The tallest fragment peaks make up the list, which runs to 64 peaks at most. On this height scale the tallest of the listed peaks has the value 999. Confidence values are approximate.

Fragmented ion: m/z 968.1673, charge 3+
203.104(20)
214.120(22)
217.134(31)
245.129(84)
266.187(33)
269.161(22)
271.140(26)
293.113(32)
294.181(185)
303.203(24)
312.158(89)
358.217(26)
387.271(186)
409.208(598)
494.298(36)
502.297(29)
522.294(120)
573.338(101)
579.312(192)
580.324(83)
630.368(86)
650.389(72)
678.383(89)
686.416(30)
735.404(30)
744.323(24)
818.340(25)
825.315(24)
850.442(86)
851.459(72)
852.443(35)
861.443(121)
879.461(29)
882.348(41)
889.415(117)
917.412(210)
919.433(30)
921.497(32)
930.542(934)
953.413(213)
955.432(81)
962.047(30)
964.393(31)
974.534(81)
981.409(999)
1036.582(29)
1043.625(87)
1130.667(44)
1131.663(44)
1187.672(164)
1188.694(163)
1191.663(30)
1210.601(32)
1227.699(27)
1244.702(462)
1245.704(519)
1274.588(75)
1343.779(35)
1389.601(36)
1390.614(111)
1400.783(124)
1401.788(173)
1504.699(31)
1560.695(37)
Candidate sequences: {"DAM[+15.9949]RDGYGVPPVDLGVGGSIPFIADLVR": "99%"}
PTMs: oxidation on M3
Precursor error: +3.6 ppm
Matched intensity: 77%
Bonds covered: 16 of 27
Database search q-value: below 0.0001
Neutral mass: 2901.480 Da
Residues the ladder does not order: D1-Y7, P10-V12, P21-F22, L26-R28
Marked peaks:
ion	m/z
b9	981.41
y8	930.54
PPVD internal	409.21
y12+i	1245.70
y12	1244.70
a9	953.41
b9-CH4SO	917.41
PPVDLG internal	579.31
y3	387.27
VPP internal	294.18
y14+i	1401.79
y11	1187.67
y14	1400.78
PPVDL internal	522.29
y5	573.34
PVD internal	312.16
y9	1043.63
PF internal	245.13
b12	1274.59
y10+i	1131.66
y10	1130.67
b8	882.35
b13	1389.60
y13	1343.78
PF-CO internal	217.13
b9-NH3	964.39
y6	686.42
y4	502.30
GVGG internal	271.14
b8-CH4SO	818.34
b7	825.32
GVG internal	214.12

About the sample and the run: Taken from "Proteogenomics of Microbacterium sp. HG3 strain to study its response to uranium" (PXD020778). The material is from Microbacterium sp. Conditions of this sample: strain: HG3. The protease used was trypsin. Analysis was carried out on Q Exactive HF.